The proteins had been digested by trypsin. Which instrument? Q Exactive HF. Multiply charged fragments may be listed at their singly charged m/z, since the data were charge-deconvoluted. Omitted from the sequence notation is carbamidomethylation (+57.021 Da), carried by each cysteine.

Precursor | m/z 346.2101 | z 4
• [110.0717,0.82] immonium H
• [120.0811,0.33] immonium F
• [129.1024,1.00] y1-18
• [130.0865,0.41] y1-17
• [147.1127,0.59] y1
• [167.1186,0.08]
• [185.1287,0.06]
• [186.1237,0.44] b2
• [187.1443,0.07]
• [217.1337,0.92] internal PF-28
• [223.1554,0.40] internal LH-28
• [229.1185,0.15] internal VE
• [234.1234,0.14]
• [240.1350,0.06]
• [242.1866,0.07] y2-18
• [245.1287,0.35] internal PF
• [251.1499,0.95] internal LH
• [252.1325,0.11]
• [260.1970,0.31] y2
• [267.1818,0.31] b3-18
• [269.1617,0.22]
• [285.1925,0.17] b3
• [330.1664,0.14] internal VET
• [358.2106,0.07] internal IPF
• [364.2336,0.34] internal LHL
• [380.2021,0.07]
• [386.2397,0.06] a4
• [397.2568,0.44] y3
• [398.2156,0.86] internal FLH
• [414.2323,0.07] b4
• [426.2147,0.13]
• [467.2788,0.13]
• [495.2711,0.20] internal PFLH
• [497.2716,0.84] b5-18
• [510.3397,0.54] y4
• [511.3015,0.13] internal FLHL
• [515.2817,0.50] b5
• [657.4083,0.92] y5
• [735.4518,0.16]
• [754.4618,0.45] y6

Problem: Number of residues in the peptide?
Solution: The peptide is 12 residues long.

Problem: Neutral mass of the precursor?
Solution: The calculation (m/z − 1.00728) × 4 returns 1380.811 Da.

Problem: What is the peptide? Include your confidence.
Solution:
- GKVETIPFLHLK [99%]

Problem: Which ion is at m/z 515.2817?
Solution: For m/z 515.2817, the assignment is b5: the first 5 residues (GKVET), charge 1+.

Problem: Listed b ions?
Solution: b2, b3, b4 and b5.

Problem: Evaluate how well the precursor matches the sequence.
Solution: m/z calculated: 346.2105. Resulting error: -1.2 ppm.

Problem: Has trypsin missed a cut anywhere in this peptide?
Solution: The count is 1, after K2.